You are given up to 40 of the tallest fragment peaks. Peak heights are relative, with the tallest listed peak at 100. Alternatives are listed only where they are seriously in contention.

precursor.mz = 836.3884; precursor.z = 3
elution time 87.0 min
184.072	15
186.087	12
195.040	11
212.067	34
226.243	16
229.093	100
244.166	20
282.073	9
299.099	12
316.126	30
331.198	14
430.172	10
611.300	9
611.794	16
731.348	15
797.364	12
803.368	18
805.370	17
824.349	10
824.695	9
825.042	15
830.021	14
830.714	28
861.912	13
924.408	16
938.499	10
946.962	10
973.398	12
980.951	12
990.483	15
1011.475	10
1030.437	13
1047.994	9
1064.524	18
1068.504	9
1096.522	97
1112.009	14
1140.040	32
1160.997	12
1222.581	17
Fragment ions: y2 at 244.166 | y3 at 331.198 | y8 at 938.499 | y14(2+) at 805.370 | y15(2+) at 861.912 | y17(2+) at 946.962 | y18(2+) at 990.483 | y19(2+) at 1047.994 | y20(2+) at 1096.522 | y20(3+) at 731.348 | y21(2+) at 1140.040 | b2 at 229.093 | b3 at 316.126 | y20-CH4SO(2+) at 1064.524 | b2-NH3 at 212.067 | b3-NH3 at 299.099 | prec-NH3(3+) at 830.714
Candidates:
#1 NNSPDSGLISADHM[Oxidation]NPFYSISPK (confidence 90%)
Elemental formula: C108H163N29O38S; Mass error: -0.0 ppm; Intensity explained: 62%; Cleavages seen: 10 of 22; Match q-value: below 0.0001; Protein: DNA-directed RNA polymerase subunit beta'' (rpoC2, P56764); Residues: 883-905; Precursor neutral mass: 2506.143 Da; Stretches of unproven order: G7-L8, S10-N15, P16-I20, P22-K23

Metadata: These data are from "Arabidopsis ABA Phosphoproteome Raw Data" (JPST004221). The biological material was derived from Arabidopsis thaliana. Conditions of this sample: strain: Col-0; genotype: wild type; material: shoot; treatment: abscisic acid (ABA); dose: 50 µM; time: 90 min; extract: phosphopeptide enrichment (HAMMOC). Digest: trypsin. Acquisition details: instrument Q Exactive, fragmentation HCD.